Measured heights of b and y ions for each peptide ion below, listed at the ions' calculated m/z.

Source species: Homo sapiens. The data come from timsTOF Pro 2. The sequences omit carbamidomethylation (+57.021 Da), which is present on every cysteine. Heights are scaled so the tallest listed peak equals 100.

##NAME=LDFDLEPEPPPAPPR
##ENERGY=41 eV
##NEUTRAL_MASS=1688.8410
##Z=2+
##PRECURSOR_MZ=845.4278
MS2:
229.118;25 [b2]
369.224;25 [y3]
376.187;27 [b3]
440.262;24 [y4]
491.214;52 [b4]
537.314;24 [y5]
604.298;42 [b5]
634.367;75 [y6]
731.420;75 [y7]
733.340;35 [b6]
830.393;12 [b7]
957.515;100 [y9]
959.436;26 [b8]
1086.558;15 [y10]
1199.642;15 [y11]
1314.669;10 [y12]
1321.631;31 [b12]

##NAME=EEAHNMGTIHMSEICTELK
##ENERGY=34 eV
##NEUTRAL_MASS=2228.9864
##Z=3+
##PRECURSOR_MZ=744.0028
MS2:
560.746;95 [b10 2+]
624.292;98 [y10 2+]
650.318;18 [y5]
712.272;54 [b6]
882.410;94 [y15 2+]
892.444;55 [y7]
950.939;86 [y16 2+]
979.477;48 [y8]
983.425;58 [b9]
1110.517;100 [y9]

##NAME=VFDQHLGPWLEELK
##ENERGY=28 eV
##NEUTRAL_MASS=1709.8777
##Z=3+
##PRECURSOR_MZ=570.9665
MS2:
389.239;44 [y3]
447.727;56 [b8 2+]
518.282;28 [y4]
611.335;38 [y10 2+]
627.289;24 [b5]
732.878;100 [y12 2+]
797.394;13 [b7]
806.412;51 [y13 2+]
971.520;22 [y8]
1084.604;13 [y9]